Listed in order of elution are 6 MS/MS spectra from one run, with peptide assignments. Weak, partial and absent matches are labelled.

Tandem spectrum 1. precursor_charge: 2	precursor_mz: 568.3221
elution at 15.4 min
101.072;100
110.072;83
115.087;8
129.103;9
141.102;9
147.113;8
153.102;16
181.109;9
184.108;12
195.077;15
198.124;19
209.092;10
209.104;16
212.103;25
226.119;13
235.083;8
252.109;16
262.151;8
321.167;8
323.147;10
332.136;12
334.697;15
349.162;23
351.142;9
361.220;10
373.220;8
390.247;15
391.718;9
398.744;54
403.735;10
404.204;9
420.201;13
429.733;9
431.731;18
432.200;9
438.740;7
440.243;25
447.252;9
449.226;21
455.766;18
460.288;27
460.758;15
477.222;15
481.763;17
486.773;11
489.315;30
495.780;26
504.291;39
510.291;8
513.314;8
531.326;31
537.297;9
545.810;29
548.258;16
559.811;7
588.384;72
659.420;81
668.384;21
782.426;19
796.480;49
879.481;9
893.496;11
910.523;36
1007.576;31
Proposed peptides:
- [+57.0215]-APNHAVVSRK | 80%
Observed mass: 1134.630 Da
Labelled peaks: {"101.072": "a1", "110.072": "immonium H", "129.103": "y1-H2O", "147.113": "y1", "181.109": "int. HA-CO", "184.108": "int. PN-CO", "198.124": "a2", "209.104": "int. HA", "212.103": "int. PN", "226.119": "b2", "252.109": "int. NH", "323.147": "int. NHA", "349.162": "int. PNH", "373.220": "y3-NH3", "390.247": "y3", "398.744": "y7++", "420.201": "int. PNHA", "447.252": "y8-NH3++", "449.226": "a4", "455.766": "y8++", "477.222": "b4", "489.315": "y4", "495.780": "y9-NH3++", "504.291": "y9++", "548.258": "b5", "559.811": "precursor-NH3++", "588.384": "y5", "659.420": "y6", "796.480": "y7", "893.496": "y8-NH3", "910.523": "y8", "1007.576": "y9"}

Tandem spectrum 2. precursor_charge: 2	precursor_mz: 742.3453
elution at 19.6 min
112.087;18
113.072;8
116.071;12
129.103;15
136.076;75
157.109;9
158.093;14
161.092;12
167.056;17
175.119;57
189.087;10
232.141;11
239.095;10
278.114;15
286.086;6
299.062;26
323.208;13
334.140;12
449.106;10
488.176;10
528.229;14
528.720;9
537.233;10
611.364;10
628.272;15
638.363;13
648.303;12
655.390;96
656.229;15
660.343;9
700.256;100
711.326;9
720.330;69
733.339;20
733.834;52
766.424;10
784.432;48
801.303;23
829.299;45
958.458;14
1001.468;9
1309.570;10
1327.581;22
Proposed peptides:
- TSYNPDEPPKTGR, carrying a sodium ion in place of a proton (+21.982 Da) at an undetermined site | 40%
Observed mass: 1482.676 Da
Labelled peaks: {"112.087": "immonium R-NH3", "136.076": "immonium Y", "157.109": "y1-H2O", "158.093": "y1-NH3", "161.092": "a2", "175.119": "y1", "189.087": "b2", "232.141": "y2", "278.114": "int. YN", "323.208": "int. PPK", "334.140": "b3-H2O", "638.363": "y6-NH3", "648.303": "y11++", "655.390": "y6", "700.256": "b6", "733.339": "precursor-H2O++", "733.834": "precursor-NH3++", "766.424": "y7-H2O", "784.432": "y7", "801.303": "a7", "829.299": "b7", "1001.468": "y9-NH3", "1309.570": "b12"}

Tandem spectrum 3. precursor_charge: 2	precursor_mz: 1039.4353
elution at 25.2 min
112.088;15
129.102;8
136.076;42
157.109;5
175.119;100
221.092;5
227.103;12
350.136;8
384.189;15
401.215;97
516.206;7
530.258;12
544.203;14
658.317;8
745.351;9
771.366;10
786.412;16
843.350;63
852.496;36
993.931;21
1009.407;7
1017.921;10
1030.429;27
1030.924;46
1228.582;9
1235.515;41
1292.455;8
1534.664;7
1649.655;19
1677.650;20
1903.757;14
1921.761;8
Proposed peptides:
- ATYGELADC[+57.0215]C[+57.0215]EKQEPER plus a sodium ion in place of a proton (+21.982 Da), site not determined | 40%
Observed mass: 2076.856 Da
Labelled peaks: {"112.088": "immonium R-NH3", "136.076": "immonium Y", "157.109": "y1-H2O", "175.119": "y1", "221.092": "int. YG", "227.103": "int. EP", "384.189": "y3-NH3", "401.215": "y3", "516.206": "a5", "530.258": "y4", "544.203": "b5", "658.317": "y5", "786.412": "y6", "843.350": "b8", "1030.429": "precursor-H2O++", "1030.924": "precursor-NH3++", "1235.515": "y9", "1292.455": "b11", "1534.664": "y12", "1649.655": "a14", "1677.650": "b14", "1903.757": "b16"}

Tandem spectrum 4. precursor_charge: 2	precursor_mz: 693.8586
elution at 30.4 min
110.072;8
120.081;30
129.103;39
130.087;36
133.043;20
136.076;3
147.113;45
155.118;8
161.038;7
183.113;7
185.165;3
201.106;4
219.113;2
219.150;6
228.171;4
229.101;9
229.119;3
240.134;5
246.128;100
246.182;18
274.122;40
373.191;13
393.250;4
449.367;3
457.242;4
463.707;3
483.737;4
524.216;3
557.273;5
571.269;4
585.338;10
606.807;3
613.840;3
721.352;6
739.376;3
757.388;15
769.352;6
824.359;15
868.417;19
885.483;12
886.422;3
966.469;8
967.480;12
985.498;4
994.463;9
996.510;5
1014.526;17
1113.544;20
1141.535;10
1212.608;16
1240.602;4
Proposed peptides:
- C[+57.0215]LVEKGDVAFVK with a sodium ion in place of a proton (+21.982 Da) (unlocalised) | 90%
Observed mass: 1385.703 Da
Labelled peaks: {"120.081": "immonium F", "129.103": "y1-H2O", "130.087": "y1-NH3", "133.043": "a1", "147.113": "y1", "219.113": "int. AF", "228.171": "y2-H2O", "229.119": "int. VE", "246.128": "a2", "246.182": "y2", "274.122": "b2", "373.191": "b3", "393.250": "y3", "571.269": "b10++", "613.840": "y11++", "739.376": "y7-H2O", "757.388": "y7", "824.359": "b7", "885.483": "y8", "966.469": "a9", "994.463": "b9", "996.510": "y9-H2O", "1014.526": "y9", "1113.544": "a10", "1141.535": "b10", "1212.608": "a11", "1240.602": "b11"}

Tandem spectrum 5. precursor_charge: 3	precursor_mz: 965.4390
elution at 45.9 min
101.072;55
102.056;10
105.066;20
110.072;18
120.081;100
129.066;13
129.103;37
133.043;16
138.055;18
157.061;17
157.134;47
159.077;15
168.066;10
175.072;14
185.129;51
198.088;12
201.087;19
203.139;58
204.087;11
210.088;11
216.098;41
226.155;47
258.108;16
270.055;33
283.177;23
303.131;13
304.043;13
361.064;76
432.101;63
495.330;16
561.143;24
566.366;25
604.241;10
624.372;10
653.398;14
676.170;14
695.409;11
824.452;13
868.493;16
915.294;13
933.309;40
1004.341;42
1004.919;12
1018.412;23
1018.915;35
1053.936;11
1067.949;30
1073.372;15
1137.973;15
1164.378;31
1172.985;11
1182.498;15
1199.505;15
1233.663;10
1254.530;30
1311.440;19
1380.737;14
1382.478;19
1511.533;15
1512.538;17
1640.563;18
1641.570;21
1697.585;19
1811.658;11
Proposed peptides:
- C[+39.9949]C[+57.0215]GAEDKEAC[+57.0215]FAEEGPKLVASSQLALA | 90%
Error: +0.7 ppm
Matched intensity: 72%
Observed mass: 2893.295 Da
Labelled peaks: {"101.072": "immonium Q", "102.056": "immonium E", "120.081": "immonium F", "129.066": "int. GA", "133.043": "immonium C(cam)", "157.061": "int. SS-H2O", "159.077": "int. AS", "175.072": "int. SS", "185.129": "y2-H2O", "198.088": "int. SQ-H2O", "201.087": "int. AE", "203.139": "y2", "216.098": "int. SQ", "226.155": "int. PK", "258.108": "int. GAE", "283.177": "int. GPK", "303.131": "int. SSQ", "304.043": "b2", "361.064": "b3", "432.101": "b4", "561.143": "b5", "676.170": "b6", "915.294": "b8-H2O", "933.309": "b8", "1004.341": "b9", "1018.412": "b18++", "1018.915": "b18++ iso1", "1067.949": "b19++", "1137.973": "b21-H2O++", "1164.378": "b10", "1254.530": "b23++", "1311.440": "b11", "1382.478": "b12", "1511.533": "b13", "1512.538": "b13 iso1", "1640.563": "b14", "1641.570": "b14 iso1", "1697.585": "b15"}

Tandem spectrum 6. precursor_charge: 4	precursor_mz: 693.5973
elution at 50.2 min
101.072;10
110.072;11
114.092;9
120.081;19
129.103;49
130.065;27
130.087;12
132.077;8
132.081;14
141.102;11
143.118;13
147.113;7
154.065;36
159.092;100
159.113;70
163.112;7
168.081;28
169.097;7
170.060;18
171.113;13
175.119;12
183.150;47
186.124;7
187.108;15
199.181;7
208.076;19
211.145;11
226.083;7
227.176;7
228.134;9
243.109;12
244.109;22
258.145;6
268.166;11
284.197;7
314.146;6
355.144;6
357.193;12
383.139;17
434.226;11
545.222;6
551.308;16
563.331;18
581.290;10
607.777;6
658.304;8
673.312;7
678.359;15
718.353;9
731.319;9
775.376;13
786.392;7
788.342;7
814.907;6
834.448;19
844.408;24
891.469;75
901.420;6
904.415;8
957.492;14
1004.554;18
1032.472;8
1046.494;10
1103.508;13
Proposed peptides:
- SVDGKEDLIWGLLNQAQEH[+57.0215]FGTEK | 60%
- SVDGKEDLIWGLLNQAQE[+57.0215]HFGTEK | 15%
Observed mass: 2770.360 Da
Labelled peaks (top candidate): {"101.072": "immonium Q", "110.072": "immonium H", "120.081": "immonium F", "129.103": "y1-H2O", "130.065": "y2-NH3++", "130.087": "y1-NH3", "147.113": "y1", "159.092": "immonium W", "159.113": "a2", "169.097": "b2-H2O", "187.108": "b2", "258.145": "y2-H2O", "284.197": "int. GLL", "314.146": "int. NQA", "357.193": "int. IWG", "434.226": "y4", "581.290": "y5", "607.777": "y10-NH3++", "673.312": "y11++", "731.319": "b7", "775.376": "y6", "786.392": "y13++", "814.907": "y14++", "844.408": "b8", "904.415": "y7", "957.492": "b9", "1032.472": "y8", "1103.508": "y9"}

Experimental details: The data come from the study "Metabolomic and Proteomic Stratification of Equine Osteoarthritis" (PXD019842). Sample from Equus caballus. Experimental condition: material: synovial fluid; extract: native (no depletion). For digestion, trypsin was used. Tandem mass spectra were obtained on Q Exactive.